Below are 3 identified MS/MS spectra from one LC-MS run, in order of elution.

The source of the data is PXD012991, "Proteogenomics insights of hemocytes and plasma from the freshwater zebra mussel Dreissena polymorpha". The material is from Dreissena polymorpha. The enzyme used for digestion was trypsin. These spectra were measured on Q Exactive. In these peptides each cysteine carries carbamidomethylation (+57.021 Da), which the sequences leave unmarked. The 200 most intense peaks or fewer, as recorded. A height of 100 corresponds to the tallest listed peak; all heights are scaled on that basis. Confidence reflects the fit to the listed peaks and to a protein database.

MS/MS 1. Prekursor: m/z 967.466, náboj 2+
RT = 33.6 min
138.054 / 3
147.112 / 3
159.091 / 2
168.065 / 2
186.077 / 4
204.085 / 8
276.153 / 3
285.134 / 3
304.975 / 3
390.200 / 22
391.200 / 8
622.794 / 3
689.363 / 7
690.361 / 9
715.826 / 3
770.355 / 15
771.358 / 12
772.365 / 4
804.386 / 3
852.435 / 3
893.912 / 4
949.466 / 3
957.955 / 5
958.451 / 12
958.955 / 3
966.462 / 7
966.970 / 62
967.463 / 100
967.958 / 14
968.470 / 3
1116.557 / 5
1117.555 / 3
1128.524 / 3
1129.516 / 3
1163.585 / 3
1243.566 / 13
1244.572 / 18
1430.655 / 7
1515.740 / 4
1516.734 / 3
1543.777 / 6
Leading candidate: FHRDVDETKDWINEK isolated at M+2
Confidence: 99%
Alternative assignments: nothing close
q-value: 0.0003 | Order not shown by the fragments: F1-H2, R3-D6, E7-K9, W11-I12
Peak identities: 147.112 y1 | 159.091 immonium W | 276.153 y2 | 285.134 b2 | 390.200 y3 | 391.200 y3+i | 689.363 y5 | 690.361 y5+i | 770.355 b6 | 771.358 b6+i | 772.365 b6+2i | 804.386 y6 | 957.955 precursor-NH3^2 | 958.451 precursor-NH3^2+i | 958.955 precursor-NH3^2+2i | 966.462 precursor^2 | 966.970 precursor^2+i | 967.463 precursor^2+2i | 967.958 precursor^2+3i | 1128.524 b9 | 1243.566 b10 | 1244.572 b10+i

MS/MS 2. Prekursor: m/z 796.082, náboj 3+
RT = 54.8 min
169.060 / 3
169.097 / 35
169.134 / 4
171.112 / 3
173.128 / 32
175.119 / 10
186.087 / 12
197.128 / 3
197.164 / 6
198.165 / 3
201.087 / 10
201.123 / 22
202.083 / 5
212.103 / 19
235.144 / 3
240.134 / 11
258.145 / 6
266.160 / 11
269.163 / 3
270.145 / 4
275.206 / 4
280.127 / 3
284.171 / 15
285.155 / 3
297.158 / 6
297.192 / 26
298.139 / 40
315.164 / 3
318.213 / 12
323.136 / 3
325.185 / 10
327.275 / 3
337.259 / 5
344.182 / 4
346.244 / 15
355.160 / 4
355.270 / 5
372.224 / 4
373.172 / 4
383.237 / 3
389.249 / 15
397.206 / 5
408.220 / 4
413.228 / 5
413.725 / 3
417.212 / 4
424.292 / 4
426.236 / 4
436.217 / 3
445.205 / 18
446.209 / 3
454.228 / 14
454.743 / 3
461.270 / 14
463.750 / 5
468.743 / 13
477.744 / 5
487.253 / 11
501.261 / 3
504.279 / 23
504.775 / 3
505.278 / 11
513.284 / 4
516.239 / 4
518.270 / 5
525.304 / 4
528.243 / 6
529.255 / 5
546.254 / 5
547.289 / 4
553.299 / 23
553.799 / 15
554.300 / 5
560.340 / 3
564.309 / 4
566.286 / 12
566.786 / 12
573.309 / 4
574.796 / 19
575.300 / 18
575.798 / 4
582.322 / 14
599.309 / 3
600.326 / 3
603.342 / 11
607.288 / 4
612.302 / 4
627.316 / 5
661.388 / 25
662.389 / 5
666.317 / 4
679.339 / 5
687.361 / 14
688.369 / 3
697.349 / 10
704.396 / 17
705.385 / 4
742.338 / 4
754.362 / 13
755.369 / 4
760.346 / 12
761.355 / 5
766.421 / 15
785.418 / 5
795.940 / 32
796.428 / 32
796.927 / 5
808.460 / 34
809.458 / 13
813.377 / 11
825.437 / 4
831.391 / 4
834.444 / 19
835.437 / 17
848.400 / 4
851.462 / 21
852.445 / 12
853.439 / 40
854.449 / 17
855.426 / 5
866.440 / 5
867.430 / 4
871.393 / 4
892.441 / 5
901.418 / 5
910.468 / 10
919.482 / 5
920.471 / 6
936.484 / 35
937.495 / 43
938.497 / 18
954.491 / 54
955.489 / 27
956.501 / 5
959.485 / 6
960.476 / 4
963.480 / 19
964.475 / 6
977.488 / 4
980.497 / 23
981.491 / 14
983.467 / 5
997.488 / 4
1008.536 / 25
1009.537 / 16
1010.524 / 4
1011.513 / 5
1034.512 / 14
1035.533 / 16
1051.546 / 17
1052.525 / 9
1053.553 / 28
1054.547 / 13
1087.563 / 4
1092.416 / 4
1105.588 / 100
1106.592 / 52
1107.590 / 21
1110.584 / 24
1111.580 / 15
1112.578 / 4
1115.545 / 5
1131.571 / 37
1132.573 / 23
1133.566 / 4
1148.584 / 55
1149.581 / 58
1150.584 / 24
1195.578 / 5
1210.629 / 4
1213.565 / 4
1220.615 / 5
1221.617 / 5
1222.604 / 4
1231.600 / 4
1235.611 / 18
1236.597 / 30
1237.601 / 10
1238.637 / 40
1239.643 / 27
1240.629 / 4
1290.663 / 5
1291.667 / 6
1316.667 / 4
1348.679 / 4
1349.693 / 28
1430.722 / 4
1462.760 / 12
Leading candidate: GPGLEKDGVTVGQPAEFTVDAK(+43.01)K
Confidence: 90%
Alternative assignments: nothing close
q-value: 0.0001 | From protein: Uncharacterized protein (DPMN_118122, A0A9D4JN80) | Order not shown by the fragments: G1-G3, K22-K23
Peak identities: 169.097 internal PA | 171.112 internal GL | 173.128 internal VT-CO | 186.087 internal GQ | 201.087 internal AE | 201.123 internal VT | 212.103 b3 | 240.134 internal EK-H2O | 258.145 internal EK | 280.127 internal PAE-H2O | 285.155 internal VGQ | 297.192 a4 | 298.139 internal PAE | 318.213 y2 | 325.185 b4 | 344.182 y6-NH3^2 | 355.160 internal EKD-H2O | 372.224 y3-NH3 | 373.172 internal EKD | 389.249 y3 | 397.206 internal PGLE | 426.236 y7^2 | 436.217 b5-H2O | 445.205 internal PAEF | 446.209 internal PAEF+i | 454.228 b5 | 468.743 b10-H2O^2 | 477.744 b10^2 | 487.253 y4-NH3 | 504.279 y4 | 505.278 y4+i | 518.270 b11-H2O^2 | 525.304 internal PGLEK | 546.254 internal PAEFT | 564.309 b6-H2O | 566.286 y10-NH3^2 | 566.786 y10-NH3^2+i | 574.796 y10^2 | 575.300 y10^2+i | 575.798 y10^2+2i | 582.322 b6 | 603.342 y5 | 679.339 b7-H2O | 687.361 y6-NH3 | 688.369 y6-NH3+i | 697.349 b7 | 704.396 y6 | 754.362 b8 | 755.369 b8+i | 834.444 y7-NH3 | 835.437 b9-H2O | 851.462 y7 | 853.439 b9 | 854.449 b9+i | 892.441 b18^2 | 936.484 b10-H2O | 954.491 b10 | 955.489 b10+i | 963.480 y8-NH3 | 980.497 y8 | 1034.512 y9-NH3 | 1035.533 b11-H2O | 1051.546 y9 | 1053.553 b11 | 1110.584 b12 | 1111.580 b12+i | 1112.578 b12+2i | 1131.571 y10-NH3 | 1132.573 y10-NH3+i | 1148.584 y10 | 1149.581 y10+i | 1150.584 y10+2i | 1220.615 b13-H2O | 1221.617 b13-H2O+i | 1238.637 b13 | 1239.643 b13+i | 1316.667 y12-NH3

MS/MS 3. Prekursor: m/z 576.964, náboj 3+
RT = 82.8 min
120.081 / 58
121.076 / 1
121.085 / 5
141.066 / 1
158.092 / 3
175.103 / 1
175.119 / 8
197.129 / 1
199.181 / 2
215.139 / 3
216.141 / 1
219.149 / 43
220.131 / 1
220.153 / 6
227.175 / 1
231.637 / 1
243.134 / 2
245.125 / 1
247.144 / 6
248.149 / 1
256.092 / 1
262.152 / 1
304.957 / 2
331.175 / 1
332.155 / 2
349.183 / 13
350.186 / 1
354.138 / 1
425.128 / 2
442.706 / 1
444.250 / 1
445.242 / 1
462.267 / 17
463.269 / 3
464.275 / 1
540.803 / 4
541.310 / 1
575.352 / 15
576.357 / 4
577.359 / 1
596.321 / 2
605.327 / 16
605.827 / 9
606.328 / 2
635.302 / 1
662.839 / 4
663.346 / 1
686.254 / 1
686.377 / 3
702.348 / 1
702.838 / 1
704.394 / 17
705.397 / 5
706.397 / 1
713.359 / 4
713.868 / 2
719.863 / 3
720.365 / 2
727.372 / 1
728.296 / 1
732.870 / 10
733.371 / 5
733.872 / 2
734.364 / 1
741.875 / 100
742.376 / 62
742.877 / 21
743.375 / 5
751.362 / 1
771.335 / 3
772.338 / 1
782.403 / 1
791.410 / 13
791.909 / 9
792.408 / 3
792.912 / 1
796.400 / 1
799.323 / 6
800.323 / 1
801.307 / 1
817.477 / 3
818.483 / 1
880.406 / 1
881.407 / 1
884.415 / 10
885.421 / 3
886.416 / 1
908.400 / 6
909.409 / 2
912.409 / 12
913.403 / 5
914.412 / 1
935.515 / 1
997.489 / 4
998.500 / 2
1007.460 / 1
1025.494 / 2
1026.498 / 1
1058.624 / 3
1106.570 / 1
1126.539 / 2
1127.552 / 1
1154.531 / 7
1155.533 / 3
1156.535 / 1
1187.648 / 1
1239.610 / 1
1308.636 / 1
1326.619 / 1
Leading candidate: FVGTDEGALIEILSSR, carrying a sodium ion in place of a proton (+21.982 Da) at an undetermined site
Confidence: 90%
Alternative assignments: nothing close
Peak identities: 120.081 immonium F | 121.085 immonium F+i | 158.092 y1-NH3 | 175.119 y1 | 199.181 internal LI-CO | 215.139 internal IE-CO | 216.141 internal IE-CO+i | 219.149 a2 | 220.153 a2+i | 227.175 internal LI | 231.637 y4^2 | 243.134 internal IE | 245.125 y2-NH3 | 247.144 b2 | 248.149 b2+i | 262.152 y2 | 331.175 y3-H2O | 332.155 y3-NH3 | 349.183 y3 | 350.186 y3+i | 425.128 internal GTDE(+21.98) | 445.242 y4-NH3 | 462.267 y4 | 463.269 y4+i | 464.275 y4+2i | 575.352 y5 | 576.357 y5+i | 577.359 y5+2i | 596.321 y11-H2O^2 | 605.327 y11^2 | 605.827 y11^2+i | 606.328 y11^2+2i | 662.839 y12^2 | 663.346 y12^2+i | 686.377 y6-H2O | 704.394 y6 | 705.397 y6+i | 706.397 y6+2i | 713.359 y13^2 | 732.870 y14-H2O^2 | 733.371 y14-H2O^2+i | 733.872 y14-H2O^2+2i | 741.875 y14^2 | 742.376 y14^2+i | 742.877 y14^2+2i | 743.375 y14^2+3i | 782.403 y15-H2O^2 | 791.410 y15^2 | 791.909 y15^2+i | 792.408 y15^2+2i | 792.912 y15^2+3i | 799.323 b8 | 800.323 b8+i | 817.477 y7 | 818.483 y7+i | 884.415 a9 | 885.421 a9+i | 912.409 b9 | 1025.494 b10 | 1026.498 b10+i | 1058.624 y10 | 1126.539 a11 | 1127.552 a11+i | 1154.531 b11 | 1155.533 b11+i | 1156.535 b11+2i